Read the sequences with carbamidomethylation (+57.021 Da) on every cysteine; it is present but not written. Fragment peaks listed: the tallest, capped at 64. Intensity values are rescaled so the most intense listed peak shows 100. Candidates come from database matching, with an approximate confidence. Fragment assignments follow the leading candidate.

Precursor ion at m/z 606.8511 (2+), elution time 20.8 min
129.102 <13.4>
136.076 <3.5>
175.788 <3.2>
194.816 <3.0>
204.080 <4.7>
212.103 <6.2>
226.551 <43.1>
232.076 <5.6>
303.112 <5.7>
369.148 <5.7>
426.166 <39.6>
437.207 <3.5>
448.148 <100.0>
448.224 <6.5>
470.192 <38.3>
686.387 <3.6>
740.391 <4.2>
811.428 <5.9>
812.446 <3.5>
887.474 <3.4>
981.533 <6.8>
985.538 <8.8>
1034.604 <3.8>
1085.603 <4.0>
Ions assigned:
686.387 → y6+
985.538 → y9+ +VAE
Best hit: KVVAEPTIAER
Match probability: 0.60
Not ruled out: other (0.40)
Measured neutral mass: 1211.688 Da

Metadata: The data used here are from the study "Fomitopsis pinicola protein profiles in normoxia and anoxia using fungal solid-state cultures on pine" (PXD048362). The specimen is from Fomitopsis pinicola. Proteins were digested with trypsin. The mass spectrometer used for acquisition was Orbitrap Exploris 480.